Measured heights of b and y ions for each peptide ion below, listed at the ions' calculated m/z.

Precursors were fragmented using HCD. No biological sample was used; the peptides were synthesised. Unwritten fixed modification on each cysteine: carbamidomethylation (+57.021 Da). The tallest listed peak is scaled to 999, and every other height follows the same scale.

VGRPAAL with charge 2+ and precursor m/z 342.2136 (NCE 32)
> 584.352 999 "y6"
> 132.102 569 "y1"
> 481.288 549 "b5"
> 552.325 529 "b6"
> 313.198 350 "b3"
> 203.139 110 "y2"
> 371.229 100 "y4"
> 527.330 70 "y5"
> 241.148 40 "b5^2"
> 410.251 40 "b4"
> 276.666 20 "b6^2"
> 157.097 10 "b2"

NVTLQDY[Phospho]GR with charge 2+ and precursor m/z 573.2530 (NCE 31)
> 932.387 999 "y7"
> 831.340 420 "y6"
> 214.119 290 "b2"
> 590.197 250 "y4"
> 475.170 140 "y3"
> 315.166 120 "b3"
> 718.256 100 "y5"
> 175.119 40 "y1"
> 914.366 40 "b7"
> 359.631 30 "y5^2"
> 416.173 30 "y6^2"
> 232.140 20 "y2"
> 466.697 20 "y7^2"

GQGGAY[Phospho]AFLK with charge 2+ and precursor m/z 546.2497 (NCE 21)
> 906.412 999 "y8"
> 186.087 480 "b2"
> 849.391 150 "y7"
> 453.710 100 "y8^2"
> 721.332 90 "y5"
> 243.109 80 "b3"
> 792.369 60 "y6"
> 147.113 40 "y1"
> 517.739 40 "y9^2"
> 260.197 20 "y2"
> 300.130 20 "b4"
> 371.167 20 "b5"
> 407.265 20 "y3"
> 478.302 20 "y4"
> 945.387 20 "b9"
> 832.303 10 "b8"

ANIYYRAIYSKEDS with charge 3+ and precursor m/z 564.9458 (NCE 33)
> 186.087 999 "b2"
> 697.833 669 "y11^2"
> 616.301 559 "y10^2"
> 754.375 340 "y12^2"
> 565.246 190 "y5"
> 728.310 180 "y6"
> 478.214 140 "y4"
> 299.171 110 "b3"
> 106.050 90 "y1"
> 811.396 80 "y13^2"
> 534.770 70 "y9^2"
> 221.077 50 "y2"
> 350.119 50 "y3"
> 852.436 50 "b7"
> 781.399 40 "b6"
> 391.203 30 "b6^2"
> 364.659 20 "y6^2"
> 841.394 20 "y7"
> 912.431 20 "y8"
> 608.311 10 "b10^2"
> 965.520 10 "b8"
> 1231.595 10 "y10"

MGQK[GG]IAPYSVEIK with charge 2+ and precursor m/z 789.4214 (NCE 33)
> 906.493 999 "y8"
> 835.456 809 "y7"
> 1019.577 509 "y9"
> 559.266 300 "b4"
> 672.350 200 "b5"
> 260.197 190 "y2"
> 743.387 180 "b6"
> 389.239 170 "y3"
> 317.128 150 "b3"
> 147.113 140 "y1"
> 575.340 140 "y5"
> 1261.715 110 "y10"
> 189.069 60 "b2"
> 488.308 60 "y4"
> 738.403 50 "y6"
> 1318.646 40 "b11"
> 502.255 30 "b8^2"
> 631.361 30 "y10^2"
> 723.901 30 "y12^2"
> 695.390 20 "y11^2"
> 840.440 20 "b7"

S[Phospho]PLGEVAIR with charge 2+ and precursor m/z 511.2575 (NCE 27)
> 644.373 999 "y6"
> 427.758 180 "y8^2"
> 378.142 150 "b3"
> 757.457 130 "y7"
> 458.309 120 "y4"
> 587.351 70 "y5"
> 175.119 60 "y1"
> 359.240 60 "y3"
> 265.058 20 "b2"
> 288.203 20 "y2"
> 854.509 20 "y8"
> 379.232 10 "y7^2"

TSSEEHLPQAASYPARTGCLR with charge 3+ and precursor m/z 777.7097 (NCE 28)
> 774.391 999 "y14^2"
> 784.347 228 "b7"
> 830.933 200 "y15^2"
> 899.462 143 "y16^2"
> 671.263 114 "b6"
> 785.363 86 "b15^2"
> 963.984 29 "y17^2"

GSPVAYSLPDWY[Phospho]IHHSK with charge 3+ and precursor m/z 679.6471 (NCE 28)
> 631.771 999 "y9^2"
> 1262.535 589 "y9"
> 848.880 539 "y13^2"
> 813.361 260 "y12^2"
> 864.376 200 "y6"
> 731.829 180 "y11^2"
> 688.313 170 "y10^2"
> 508.263 130 "y4"
> 525.732 130 "y7^2"
> 898.414 120 "y14^2"
> 1165.483 100 "y8"
> 412.219 90 "b5"
> 1050.456 90 "y7"
> 371.204 80 "y3"
> 145.061 70 "b2"
> 242.114 70 "b3"
> 341.182 70 "b4"
> 621.347 70 "y5"
> 234.145 60 "y2"
> 946.940 60 "y15^2"
> 147.113 40 "y1"
> 575.282 10 "b6"
> 583.245 10 "y8^2"
> 662.314 10 "b7"

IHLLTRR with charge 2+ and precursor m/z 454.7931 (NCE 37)
> 175.119 999 "y1"
> 251.150 649 "b2"
> 398.251 450 "y6^2"
> 658.436 230 "y5"
> 364.234 170 "b3"
> 545.352 160 "y4"

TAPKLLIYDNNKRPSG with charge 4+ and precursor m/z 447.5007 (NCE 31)
> 525.752 999 "y9^2"
> 538.970 909 "y14^3"
> 695.378 809 "y12^2"
> 582.294 579 "y10^2"
> 638.836 549 "y11^2"
> 173.092 519 "b2"
> 759.425 350 "y13^2"
> 386.707 250 "y7^2"
> 444.220 200 "y8^2"
> 1050.496 200 "y9"
> 416.225 180 "y4"
> 260.124 170 "y3"
> 887.433 170 "y8"
> 506.619 160 "y13^3"
> 562.649 160 "y15^3"
> 544.320 140 "y5"
> 772.406 120 "y7"
> 624.408 110 "b6"
> 511.324 90 "b5"
> 658.363 90 "y6"
> 1163.580 70 "y10"
> 329.685 30 "y6^2"
> 163.071 20 "y2"
> 350.837 20 "y9^3"
> 508.295 20 "b9^2"
> 686.385 20 "b12^2"
> 764.436 20 "b13^2"
> 1276.664 20 "y11"
> 398.240 10 "b4"

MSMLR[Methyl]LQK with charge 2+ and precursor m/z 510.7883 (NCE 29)
> 889.529 999 "y7"
> 802.497 559 "y6"
> 445.268 539 "y7^2"
> 874.464 370 "b7"
> 671.456 360 "y5"
> 219.080 290 "b2"
> 401.752 240 "y6^2"
> 147.113 220 "y1"
> 558.372 180 "y4"
> 746.405 170 "b6"
> 633.321 90 "b5"
> 350.120 40 "b3"
> 388.255 40 "y3"
> 437.736 40 "b7^2"